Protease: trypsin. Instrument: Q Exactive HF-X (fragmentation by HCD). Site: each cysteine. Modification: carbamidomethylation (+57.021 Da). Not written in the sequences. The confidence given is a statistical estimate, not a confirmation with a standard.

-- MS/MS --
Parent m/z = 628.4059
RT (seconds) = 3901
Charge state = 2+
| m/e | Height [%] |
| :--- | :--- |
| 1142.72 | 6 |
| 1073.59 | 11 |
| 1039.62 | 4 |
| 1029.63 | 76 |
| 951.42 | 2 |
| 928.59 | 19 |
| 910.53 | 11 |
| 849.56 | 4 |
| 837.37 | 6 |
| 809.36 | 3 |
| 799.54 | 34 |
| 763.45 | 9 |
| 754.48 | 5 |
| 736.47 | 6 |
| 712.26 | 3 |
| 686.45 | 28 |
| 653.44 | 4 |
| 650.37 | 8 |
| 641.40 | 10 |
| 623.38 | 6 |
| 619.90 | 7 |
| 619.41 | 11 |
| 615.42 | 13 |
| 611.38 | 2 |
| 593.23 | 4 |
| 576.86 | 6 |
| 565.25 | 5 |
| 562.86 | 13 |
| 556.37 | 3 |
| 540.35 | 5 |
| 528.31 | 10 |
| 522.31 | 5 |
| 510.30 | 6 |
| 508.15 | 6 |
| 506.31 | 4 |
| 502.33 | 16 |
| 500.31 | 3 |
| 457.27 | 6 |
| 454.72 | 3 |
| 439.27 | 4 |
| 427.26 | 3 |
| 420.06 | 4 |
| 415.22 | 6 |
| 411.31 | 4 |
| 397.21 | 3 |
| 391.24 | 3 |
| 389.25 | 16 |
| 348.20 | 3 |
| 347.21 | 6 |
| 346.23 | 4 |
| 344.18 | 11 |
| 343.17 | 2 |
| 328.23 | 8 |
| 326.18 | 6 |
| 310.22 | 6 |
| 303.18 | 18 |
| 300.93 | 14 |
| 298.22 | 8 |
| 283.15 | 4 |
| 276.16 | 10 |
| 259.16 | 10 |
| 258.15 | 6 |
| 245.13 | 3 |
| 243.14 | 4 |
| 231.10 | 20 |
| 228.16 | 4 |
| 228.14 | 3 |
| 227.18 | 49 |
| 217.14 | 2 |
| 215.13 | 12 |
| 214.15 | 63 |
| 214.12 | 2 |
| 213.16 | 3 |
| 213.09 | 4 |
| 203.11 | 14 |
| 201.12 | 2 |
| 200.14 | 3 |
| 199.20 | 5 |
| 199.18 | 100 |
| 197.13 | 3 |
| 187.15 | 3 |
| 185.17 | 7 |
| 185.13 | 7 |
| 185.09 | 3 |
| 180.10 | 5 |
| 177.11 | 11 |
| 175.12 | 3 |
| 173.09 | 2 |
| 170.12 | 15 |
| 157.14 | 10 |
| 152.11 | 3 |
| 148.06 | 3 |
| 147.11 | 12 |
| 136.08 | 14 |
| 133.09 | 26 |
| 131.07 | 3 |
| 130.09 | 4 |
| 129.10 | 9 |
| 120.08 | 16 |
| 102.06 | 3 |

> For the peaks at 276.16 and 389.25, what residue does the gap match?
Difference 113.09, in line with leucine or isoleucine (L/I) (residue mass 113.08).

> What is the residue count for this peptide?
Its length is 11 residues.

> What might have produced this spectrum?
LLTELALLLEK (confident, 99%)

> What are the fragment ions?
y1 +K (147.11), y2 +E (276.16), y3 +L (389.25), y4 +L (502.33), y5 +L (615.42), y6 +A (686.45), y7 +L (799.54), y8 +E (928.59), y9 +T (1029.63), y10 +L (1142.72), b2 +LL (227.18), b3 +T (328.23), b4 +E (457.27), b6 +LA (641.40), b7 +L (754.48), y1-H2O (129.10), y1-NH3 (130.09), y2-H2O (258.15), y9-H2O(2+) (506.31), y10-H2O(2+) (562.86), b3-H2O (310.22), b6-H2O (623.38), b7-H2O (736.47), b8-H2O (849.56), a2 (199.18), prec-H2O(2+) (619.41), internal TE-CO (203.11), internal TE-H2O (213.09), internal TE (231.10), internal EL (243.14), internal LAL (298.22), internal LTE-H2O (326.18), internal LTE (344.18), internal TELA (415.22), internal ELAL (427.26), immonium E (102.06)
Likely also present: AIYFLQIFSR (2+), giving y1 (175.12), b2 (185.13), b3 (348.20), y4 (522.31), y5 (650.37), y6 (763.45), y7 (910.53), y8 (1073.59)